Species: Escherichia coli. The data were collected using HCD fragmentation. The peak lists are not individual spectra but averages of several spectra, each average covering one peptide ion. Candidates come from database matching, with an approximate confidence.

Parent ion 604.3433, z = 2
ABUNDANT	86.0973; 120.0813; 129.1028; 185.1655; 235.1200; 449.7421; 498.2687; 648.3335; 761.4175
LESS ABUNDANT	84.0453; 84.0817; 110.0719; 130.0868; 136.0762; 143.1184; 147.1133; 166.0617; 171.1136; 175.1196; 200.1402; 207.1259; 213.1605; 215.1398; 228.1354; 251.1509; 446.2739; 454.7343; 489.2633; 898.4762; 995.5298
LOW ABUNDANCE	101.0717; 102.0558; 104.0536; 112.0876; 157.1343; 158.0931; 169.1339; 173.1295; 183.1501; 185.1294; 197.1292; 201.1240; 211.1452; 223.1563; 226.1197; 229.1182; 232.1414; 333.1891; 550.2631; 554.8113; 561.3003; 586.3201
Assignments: 86.0973 -> imm. L/I | 110.0719 -> imm. H | 112.0876 -> imm. R-NH3 | 158.0931 -> y(1)-NH3 | 173.1295 -> int. LS-CO | 175.1196 -> y(1) | 183.1501 -> int. LP-CO | 185.1655 -> a(2) | 197.1292 -> int. LT-H2O | 201.1240 -> int. LS | 207.1259 -> int. PH-CO | 211.1452 -> int. LP | 213.1605 -> b(2) | 215.1398 -> int. LT | 223.1563 -> int. HL-CO | 229.1182 -> int. DL | 232.1414 -> y(2) | 235.1200 -> int. PH | 251.1509 -> int. HL | 333.1891 -> y(3) | 446.2739 -> y(4) | 449.7421 -> y(8)(2+) | 489.2633 -> y(9)-H2O(2+) | 498.2687 -> y(9)(2+) | 550.2631 -> int. PHLSD | 554.8113 -> y(10)(2+) | 561.3003 -> y(5) | 648.3335 -> y(6) | 761.4175 -> y(7) | 898.4762 -> y(8) | 995.5298 -> y(9)
Top hit: VLPHLSDLTGR
Estimated probability: 99%
Modified residues: none; Monoisotopic mass: 1206.6721 Da